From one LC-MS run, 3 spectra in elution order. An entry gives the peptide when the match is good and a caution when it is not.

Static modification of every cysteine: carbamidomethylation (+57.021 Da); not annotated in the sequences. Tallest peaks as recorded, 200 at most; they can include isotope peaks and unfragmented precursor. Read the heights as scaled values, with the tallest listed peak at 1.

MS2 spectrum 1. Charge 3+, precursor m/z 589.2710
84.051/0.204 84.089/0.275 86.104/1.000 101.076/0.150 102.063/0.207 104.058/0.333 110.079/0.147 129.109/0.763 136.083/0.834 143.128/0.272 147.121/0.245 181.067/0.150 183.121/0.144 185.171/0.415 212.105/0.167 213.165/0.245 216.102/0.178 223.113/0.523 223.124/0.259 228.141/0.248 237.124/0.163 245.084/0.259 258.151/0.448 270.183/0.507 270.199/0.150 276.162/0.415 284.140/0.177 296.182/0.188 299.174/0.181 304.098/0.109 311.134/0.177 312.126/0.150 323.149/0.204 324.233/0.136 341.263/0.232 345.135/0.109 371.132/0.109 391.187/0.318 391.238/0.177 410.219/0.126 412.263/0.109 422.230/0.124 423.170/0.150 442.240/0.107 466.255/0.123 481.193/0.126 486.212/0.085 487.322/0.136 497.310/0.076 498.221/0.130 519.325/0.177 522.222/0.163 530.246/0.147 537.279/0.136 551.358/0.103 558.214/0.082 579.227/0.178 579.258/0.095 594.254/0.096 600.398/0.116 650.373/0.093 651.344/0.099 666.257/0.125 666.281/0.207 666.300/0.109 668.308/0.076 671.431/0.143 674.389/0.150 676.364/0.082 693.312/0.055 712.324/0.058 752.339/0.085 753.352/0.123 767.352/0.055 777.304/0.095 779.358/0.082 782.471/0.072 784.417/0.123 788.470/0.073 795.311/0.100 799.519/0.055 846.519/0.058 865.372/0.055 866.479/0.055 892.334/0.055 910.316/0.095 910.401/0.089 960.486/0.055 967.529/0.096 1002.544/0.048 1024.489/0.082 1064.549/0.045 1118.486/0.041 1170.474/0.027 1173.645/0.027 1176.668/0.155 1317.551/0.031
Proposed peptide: LVGVLNMEDESGMDEK
Chance of being right: 0.99
Not ruled out: nothing close
Modifications: none; Mass error: +0.1 ppm; Matched intensity: 19%; Protein's organism: Helicobacter pylori; Neutral mass: 1764.791 Da
Fragment annotation: 185.171 -> a2, 213.165 -> b2, 258.151 -> y2-H2O, 270.183 -> b3, 276.162 -> y2, 391.187 -> y3, 522.222 -> y4, 579.258 -> y5, 666.281 -> y6, 777.304 -> y14 2+, 795.311 -> y7, 892.334 -> y8-H2O, 910.316 -> y8, 1170.474 -> y10

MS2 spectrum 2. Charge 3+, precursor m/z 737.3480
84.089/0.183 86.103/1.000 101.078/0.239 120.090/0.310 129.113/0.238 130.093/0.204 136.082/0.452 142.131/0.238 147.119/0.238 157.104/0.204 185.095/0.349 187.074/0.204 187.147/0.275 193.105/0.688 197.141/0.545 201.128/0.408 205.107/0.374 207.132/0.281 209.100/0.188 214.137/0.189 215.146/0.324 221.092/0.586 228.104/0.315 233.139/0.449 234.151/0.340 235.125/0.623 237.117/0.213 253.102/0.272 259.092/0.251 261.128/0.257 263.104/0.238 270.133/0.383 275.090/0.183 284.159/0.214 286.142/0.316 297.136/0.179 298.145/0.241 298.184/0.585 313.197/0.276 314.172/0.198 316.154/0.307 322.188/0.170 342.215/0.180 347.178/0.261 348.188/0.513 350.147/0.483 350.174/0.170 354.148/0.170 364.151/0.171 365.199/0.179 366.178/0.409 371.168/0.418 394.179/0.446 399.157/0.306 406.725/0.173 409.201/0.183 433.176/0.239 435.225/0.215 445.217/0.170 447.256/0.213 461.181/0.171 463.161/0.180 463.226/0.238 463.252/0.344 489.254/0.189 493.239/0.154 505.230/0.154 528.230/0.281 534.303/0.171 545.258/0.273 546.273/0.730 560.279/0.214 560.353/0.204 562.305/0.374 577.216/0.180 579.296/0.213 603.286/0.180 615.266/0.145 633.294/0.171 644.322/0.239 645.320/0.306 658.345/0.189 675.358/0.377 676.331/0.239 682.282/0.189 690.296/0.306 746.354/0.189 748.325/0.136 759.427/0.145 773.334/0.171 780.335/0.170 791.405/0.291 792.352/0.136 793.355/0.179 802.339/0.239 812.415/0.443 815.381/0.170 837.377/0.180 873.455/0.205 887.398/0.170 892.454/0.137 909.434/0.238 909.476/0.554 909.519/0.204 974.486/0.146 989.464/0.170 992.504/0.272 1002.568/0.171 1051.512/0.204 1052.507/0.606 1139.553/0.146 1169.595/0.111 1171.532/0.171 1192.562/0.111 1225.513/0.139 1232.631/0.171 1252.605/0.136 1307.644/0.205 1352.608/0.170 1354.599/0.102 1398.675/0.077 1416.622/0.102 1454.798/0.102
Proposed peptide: LTTM[Oxidation]SGTFDSLMPHDLVNSK
Chance of being right: 0.70
Not ruled out: LTTMSGTFDSLM[Oxidation]PHDLVNSK [0.20]
Protein's organism: Helicobacter pylori; Neutral mass: 2209.022 Da
Fragment annotation under the best match: 147.119 -> y1, 187.147 -> a2, 215.146 -> b2, 234.151 -> y2, 298.184 -> b3-H2O, 348.188 -> y3, 406.725 -> y7 2+, 435.225 -> a4, 445.217 -> b4-H2O, 447.256 -> y4, 463.226 -> b4, 560.353 -> y5, 644.322 -> b7-CH4SO, 658.345 -> y6-NH3, 675.358 -> y6, 690.296 -> b7-H2O, 791.405 -> b8-CH4SO, 812.415 -> y7, 837.377 -> b8-H2O, 892.454 -> y8-NH3, 909.476 -> y8, 989.464 -> y18-H2O 2+, 1398.675 -> b13

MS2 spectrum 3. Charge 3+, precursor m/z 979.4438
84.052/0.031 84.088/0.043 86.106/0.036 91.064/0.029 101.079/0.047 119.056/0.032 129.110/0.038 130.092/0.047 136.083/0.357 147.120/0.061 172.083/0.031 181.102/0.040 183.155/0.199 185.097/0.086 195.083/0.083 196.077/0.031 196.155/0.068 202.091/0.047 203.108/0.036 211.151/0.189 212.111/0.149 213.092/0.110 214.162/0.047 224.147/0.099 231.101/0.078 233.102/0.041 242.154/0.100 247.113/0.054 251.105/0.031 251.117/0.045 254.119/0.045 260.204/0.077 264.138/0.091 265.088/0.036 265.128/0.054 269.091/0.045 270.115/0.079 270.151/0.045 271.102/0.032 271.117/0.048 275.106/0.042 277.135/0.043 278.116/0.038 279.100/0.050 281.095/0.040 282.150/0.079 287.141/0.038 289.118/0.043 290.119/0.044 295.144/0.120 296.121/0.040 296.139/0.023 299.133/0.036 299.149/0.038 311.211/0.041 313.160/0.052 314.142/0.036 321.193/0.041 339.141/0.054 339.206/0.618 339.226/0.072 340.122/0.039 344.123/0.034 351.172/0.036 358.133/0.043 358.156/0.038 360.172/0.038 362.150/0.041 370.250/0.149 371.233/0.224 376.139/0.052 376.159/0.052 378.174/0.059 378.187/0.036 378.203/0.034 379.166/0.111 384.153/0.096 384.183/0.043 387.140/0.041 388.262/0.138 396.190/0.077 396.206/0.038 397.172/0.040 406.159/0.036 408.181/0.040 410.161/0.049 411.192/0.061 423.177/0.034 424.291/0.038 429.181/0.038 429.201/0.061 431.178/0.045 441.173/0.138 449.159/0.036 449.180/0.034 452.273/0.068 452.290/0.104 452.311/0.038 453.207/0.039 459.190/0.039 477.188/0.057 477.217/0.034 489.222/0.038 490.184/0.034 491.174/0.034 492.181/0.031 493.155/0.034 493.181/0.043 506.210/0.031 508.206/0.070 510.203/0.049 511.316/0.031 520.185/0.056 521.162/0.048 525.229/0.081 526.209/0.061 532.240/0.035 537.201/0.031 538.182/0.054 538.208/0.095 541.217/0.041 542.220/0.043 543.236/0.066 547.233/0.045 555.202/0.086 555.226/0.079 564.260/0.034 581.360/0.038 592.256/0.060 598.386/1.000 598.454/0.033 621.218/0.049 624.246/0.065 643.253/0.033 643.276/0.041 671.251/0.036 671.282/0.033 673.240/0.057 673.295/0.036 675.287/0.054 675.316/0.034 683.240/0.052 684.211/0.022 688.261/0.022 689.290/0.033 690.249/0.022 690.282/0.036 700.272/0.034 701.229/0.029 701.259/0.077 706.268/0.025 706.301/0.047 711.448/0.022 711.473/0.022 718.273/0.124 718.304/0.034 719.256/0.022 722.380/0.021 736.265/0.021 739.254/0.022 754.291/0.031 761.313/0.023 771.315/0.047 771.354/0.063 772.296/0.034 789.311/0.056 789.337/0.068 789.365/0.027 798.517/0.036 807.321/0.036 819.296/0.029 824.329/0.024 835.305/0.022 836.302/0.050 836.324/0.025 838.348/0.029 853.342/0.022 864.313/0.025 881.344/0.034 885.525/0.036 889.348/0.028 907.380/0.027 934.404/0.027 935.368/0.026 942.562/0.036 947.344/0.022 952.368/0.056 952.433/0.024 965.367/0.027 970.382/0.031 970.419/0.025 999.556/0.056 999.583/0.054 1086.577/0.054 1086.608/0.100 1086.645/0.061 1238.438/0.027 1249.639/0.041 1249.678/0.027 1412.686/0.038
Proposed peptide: NPTTEYTYPDGNGNYYSGGSSIPIQLK
Chance of being right: 0.90
Not ruled out: nothing close
Modifications: none; Mass error: -14.2 ppm; Matched intensity: 35%; Neutral mass: 2935.310 Da
Fragment annotation: 195.083 -> b2-NH3, 212.111 -> b2, 260.204 -> y2, 289.118 -> SGGS internal, 295.144 -> b3-H2O, 296.121 -> b3-NH3, 313.160 -> b3, 339.206 -> PIQ internal, 344.123 -> DGNG internal, 370.250 -> y3-H2O, 371.233 -> y3-NH3, 384.153 -> PDGN internal, 388.262 -> y3, 396.190 -> b4-H2O, 397.172 -> b4-NH3, 429.201 -> PTTE internal, 441.173 -> NYY internal, 449.180 -> NGNY internal, 452.290 -> IPIQ internal, 525.229 -> b5-H2O, 526.209 -> b5-NH3, 543.236 -> b5, 581.360 -> y5-NH3, 592.256 -> PTTEY internal, 598.386 -> y5, 689.290 -> b6-NH3, 706.301 -> b6, 711.473 -> y6, 789.337 -> b7-H2O, 798.517 -> y7, 807.321 -> b7, 885.525 -> y8, 942.562 -> y9, 952.368 -> b8-H2O, 970.419 -> b8, 999.583 -> y10, 1086.608 -> y11, 1249.639 -> y12, 1412.686 -> y13

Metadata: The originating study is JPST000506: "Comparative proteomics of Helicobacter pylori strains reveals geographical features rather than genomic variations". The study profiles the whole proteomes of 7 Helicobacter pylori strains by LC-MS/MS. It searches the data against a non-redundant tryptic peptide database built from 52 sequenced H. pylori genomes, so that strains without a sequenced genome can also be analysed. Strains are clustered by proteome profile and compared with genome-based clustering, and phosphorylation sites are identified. Experimental condition: organism: Helicobacter pylori. Digest: trypsin.